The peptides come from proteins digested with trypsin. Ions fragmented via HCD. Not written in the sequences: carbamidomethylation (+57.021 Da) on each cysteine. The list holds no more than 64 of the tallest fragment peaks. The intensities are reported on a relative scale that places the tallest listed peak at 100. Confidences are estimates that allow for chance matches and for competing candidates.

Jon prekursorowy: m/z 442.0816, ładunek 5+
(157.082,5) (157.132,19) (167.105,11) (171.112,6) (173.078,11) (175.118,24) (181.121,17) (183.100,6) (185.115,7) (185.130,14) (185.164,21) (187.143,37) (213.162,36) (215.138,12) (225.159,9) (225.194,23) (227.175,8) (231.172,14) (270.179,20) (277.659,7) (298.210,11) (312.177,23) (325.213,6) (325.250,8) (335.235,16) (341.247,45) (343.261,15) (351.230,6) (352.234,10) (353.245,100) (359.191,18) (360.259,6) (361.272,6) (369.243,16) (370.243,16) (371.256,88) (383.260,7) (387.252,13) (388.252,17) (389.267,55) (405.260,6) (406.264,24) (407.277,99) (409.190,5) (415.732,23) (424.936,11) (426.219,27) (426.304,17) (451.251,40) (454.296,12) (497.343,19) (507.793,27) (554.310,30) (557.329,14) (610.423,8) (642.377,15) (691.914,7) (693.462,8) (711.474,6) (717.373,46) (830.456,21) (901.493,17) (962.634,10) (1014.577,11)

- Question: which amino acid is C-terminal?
  R, that is, arginine.

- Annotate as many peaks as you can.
  y1 +R: 175.118
y2 +H: 312.177
y3 +N: 426.219
y4 +K: 554.310
y4++: 277.659
y5 +Y: 717.373
y5++: 359.191
y6 +L: 830.456
y6++: 415.732
y7 +A: 901.493
y7++: 451.251
y8 +L: 1014.577
y8++: 507.793
y9++ +V: 557.329
y11++ +GL: 642.377
y12++ +V: 691.914
b4: 426.304
b5 +A: 497.343
b6 +L: 610.423
b7 +T: 711.474
y3-NH3: 409.190
b7-H2O: 693.462
b10-H2O: 962.634
int(LVG): 270.179
int(LLA): 298.210
int(LVGL): 383.260

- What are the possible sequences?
  1. AKLLALTLVGLVLALYKNHR (prob. 99%)

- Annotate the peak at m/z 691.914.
  The peak at m/z 691.914 is the ion y12++, which here means the last 12 residues (VGLVLALYKNHR), charge 2+.